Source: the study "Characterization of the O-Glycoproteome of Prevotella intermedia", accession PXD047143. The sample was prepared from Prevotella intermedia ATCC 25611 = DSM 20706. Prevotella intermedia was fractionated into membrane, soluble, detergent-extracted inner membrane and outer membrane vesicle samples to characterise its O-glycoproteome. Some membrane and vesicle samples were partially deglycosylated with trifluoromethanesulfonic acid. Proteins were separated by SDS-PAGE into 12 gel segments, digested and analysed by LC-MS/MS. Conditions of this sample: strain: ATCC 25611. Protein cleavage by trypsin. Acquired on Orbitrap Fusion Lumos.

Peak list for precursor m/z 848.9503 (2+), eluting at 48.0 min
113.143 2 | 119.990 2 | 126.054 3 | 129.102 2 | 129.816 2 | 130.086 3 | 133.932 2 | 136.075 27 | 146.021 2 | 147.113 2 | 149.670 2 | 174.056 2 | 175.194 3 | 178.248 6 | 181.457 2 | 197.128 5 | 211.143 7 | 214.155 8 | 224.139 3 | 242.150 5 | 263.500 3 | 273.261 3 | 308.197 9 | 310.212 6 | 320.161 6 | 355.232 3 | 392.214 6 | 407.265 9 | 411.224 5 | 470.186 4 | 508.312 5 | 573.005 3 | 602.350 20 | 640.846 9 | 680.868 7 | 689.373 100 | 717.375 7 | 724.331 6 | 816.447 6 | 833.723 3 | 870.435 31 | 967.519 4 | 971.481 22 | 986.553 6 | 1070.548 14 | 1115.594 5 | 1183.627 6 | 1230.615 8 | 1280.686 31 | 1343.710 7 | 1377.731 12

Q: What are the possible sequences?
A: VGYPPLVTPFSQYTK, 99%

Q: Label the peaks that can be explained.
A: 147.113 -> y1 | 411.224 -> y3 | 870.435 -> y7 | 971.481 -> y8 | 1070.548 -> y9 | 1183.627 -> y10 | 1280.686 -> y11 | 640.846 -> y11²⁺ | 1377.731 -> y12 | 689.373 -> y12²⁺ | 320.161 -> b3 | 130.086 -> y1-NH3 | 129.102 -> a2 | 211.143 -> int(PL) | 308.197 -> int(PPL) | 310.212 -> int(PLV) | 407.265 -> int(PPLV) | 508.312 -> int(PPLVT) | 724.331 -> int(PFSQYT) | 136.075 -> immonium Y

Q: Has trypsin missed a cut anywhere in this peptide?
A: No, none.

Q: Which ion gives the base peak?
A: The ion observed at m/z 689.373 is y12²⁺. It represents the last 12 residues (PPLVTPFSQYTK), charge 2+.

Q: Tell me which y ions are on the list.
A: y1, y3, y7, y8, y9, y10, y11 and y12.

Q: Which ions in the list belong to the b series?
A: b3.